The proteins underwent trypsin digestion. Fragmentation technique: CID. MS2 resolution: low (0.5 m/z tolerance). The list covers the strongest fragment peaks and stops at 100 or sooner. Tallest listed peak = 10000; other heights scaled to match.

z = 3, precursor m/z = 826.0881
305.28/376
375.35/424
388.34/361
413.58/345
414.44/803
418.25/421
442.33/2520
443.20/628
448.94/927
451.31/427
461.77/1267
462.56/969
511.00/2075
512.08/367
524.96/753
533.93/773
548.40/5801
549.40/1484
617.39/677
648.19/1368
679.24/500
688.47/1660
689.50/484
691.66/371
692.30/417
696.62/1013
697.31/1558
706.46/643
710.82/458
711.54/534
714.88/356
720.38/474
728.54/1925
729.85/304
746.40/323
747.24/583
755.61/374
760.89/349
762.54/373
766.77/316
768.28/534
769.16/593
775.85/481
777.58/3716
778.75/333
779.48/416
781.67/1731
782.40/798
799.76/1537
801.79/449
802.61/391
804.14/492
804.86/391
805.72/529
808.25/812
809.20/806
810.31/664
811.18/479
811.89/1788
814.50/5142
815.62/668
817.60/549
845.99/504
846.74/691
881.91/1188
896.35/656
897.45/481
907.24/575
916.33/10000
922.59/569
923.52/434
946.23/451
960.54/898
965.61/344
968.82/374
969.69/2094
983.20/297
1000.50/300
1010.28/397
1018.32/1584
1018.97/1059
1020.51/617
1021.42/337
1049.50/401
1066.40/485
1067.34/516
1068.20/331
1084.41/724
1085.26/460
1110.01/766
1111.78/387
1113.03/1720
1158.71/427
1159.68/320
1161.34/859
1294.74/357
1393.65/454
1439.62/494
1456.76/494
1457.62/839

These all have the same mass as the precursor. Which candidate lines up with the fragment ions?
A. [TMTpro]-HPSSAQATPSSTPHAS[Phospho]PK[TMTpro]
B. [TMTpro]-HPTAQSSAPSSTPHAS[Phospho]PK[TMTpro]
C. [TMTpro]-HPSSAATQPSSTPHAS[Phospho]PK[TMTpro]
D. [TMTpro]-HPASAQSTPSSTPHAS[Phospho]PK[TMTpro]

Choice D ([TMTpro]-HPASAQSTPSSTPHAS[Phospho]PK[TMTpro]). Matched b and y ion counts: 22 for A, 20 for B, 21 for C and 25 for D.

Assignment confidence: 99%
Fragment ions: 414.44 (a1+); 442.33 (b1+); 443.20 (b1+ isotope); 448.94 (b6++); 451.31 (y1+); 461.77 (y6-H3PO4++); 511.00 (y6++); 548.40 (y2+); 549.40 (y2+ isotope); 617.39 (y3-H3PO4+); 648.19 (y9++ or y10-H3PO4++); 688.47 (y4-H3PO4+); 689.50 (y4-H3PO4+ isotope); 696.62 (y10++); 777.58 (b13++); 916.33 (b16-H3PO4++); 922.59 (y6-H3PO4+); 960.54 (y16-H2O++); 969.69 (y16++); 1018.32 (y17++); 1020.51 (y6+); 1021.42 (y6+ isotope); 1294.74 (y10-H3PO4+); 1456.76 (b12+)